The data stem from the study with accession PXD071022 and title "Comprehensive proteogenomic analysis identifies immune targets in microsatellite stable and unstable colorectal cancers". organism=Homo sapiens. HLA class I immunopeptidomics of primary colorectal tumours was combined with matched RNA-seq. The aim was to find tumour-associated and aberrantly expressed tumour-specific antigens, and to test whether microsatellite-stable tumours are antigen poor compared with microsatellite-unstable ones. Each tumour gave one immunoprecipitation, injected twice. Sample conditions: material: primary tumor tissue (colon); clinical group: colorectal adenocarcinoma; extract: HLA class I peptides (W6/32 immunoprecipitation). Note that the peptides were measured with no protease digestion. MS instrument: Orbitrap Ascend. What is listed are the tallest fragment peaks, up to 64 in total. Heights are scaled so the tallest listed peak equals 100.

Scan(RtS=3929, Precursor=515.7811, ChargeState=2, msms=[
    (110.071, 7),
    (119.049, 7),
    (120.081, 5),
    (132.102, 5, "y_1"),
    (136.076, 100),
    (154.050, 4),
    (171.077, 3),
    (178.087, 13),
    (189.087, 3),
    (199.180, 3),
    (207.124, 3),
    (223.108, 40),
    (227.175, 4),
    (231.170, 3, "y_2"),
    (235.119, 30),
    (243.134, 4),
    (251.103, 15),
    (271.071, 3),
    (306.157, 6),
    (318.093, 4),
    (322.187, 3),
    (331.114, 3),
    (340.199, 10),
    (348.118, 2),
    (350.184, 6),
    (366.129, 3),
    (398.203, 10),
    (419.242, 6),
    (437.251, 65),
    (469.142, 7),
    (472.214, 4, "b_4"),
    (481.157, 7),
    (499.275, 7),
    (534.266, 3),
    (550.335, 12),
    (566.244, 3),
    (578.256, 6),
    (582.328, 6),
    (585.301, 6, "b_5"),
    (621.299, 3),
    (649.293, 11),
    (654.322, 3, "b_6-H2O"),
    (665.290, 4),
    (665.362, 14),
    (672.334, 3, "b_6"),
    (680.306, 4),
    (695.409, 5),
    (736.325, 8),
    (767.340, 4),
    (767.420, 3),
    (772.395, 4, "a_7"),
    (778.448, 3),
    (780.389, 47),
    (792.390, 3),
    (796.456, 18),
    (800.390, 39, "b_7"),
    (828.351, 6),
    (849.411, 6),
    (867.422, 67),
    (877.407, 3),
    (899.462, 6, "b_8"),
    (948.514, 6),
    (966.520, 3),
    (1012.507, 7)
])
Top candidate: REEGLSQVL
Confidence: 90%
Other possibilities: none found
PTMs: none; Theoretical neutral mass: 1029.5455 Da; Matched intensity: 10%; Bond coverage: 5 of 8; From protein: Protein angel homolog 1 (ANGEL1, Q9UNK9); Location: 65-73; Organism: Homo sapiens; Neutral mass: 1029.548 Da; Residues the ladder does not order: R1-G4
Another precursor seems to contribute: YSDDIPHAL, 2+, precursor 515.75. Ions: 251.10 is b_2 | 340.20 is y_3 | 366.13 is b_3 | 437.25 is y_4 | 481.16 is b_4 | 550.34 is y_5 | 665.36 is y_6 | 780.39 is y_7 | 828.35 is b_7 | 867.42 is y_8